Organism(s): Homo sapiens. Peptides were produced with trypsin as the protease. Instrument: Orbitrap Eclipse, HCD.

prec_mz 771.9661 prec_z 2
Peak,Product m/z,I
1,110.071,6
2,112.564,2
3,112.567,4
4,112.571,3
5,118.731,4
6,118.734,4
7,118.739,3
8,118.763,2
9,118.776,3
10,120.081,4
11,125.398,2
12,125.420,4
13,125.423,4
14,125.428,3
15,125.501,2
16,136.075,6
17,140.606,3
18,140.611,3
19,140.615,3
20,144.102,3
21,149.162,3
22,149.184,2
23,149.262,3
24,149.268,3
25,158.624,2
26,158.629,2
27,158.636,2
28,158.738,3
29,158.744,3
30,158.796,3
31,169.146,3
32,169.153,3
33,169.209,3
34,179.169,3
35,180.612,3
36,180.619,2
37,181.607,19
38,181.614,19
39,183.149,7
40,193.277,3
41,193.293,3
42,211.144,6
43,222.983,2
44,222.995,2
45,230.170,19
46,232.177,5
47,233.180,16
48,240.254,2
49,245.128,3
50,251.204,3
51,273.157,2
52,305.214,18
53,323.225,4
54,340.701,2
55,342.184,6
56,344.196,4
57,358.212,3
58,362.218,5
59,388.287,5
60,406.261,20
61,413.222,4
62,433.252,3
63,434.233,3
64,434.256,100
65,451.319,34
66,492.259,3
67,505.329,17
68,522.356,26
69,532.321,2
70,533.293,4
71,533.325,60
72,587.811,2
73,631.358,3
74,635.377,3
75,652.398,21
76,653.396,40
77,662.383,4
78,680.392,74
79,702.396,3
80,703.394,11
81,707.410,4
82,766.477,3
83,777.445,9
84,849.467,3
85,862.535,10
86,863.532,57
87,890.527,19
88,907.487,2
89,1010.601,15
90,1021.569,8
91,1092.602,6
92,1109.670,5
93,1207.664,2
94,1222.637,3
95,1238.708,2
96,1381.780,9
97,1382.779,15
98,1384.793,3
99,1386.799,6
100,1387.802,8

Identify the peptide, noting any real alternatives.
[TMTpro]-EVFPIMAK[TMTpro] (confidence 0.99)

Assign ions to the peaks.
[(120.08, "imm. F"), (183.15, "internal-PI-CO"), (211.14, "internal-PI"), (245.13, "internal-FP"), (305.21, "cleaved tag"), (342.18, "internal-PIM"), (344.20, "internal-VFP"), (358.21, "internal-FPI"), (406.26, "a(1)"), (413.22, "internal-PIMA"), (434.26, "b(1)"), (451.32, "y(1)"), (505.33, "a(2)"), (522.36, "y(2)"), (533.33, "b(2)"), (652.40, "a(3)"), (653.40, "y(3)"), (662.38, "b(3)-H2O"), (680.39, "b(3)"), (766.48, "y(4)"), (777.45, "b(4)"), (862.54, "a(5)"), (863.53, "y(5)"), (890.53, "b(5)"), (1010.60, "y(6)"), (1021.57, "b(6)"), (1092.60, "b(7)"), (1109.67, "y(7)")]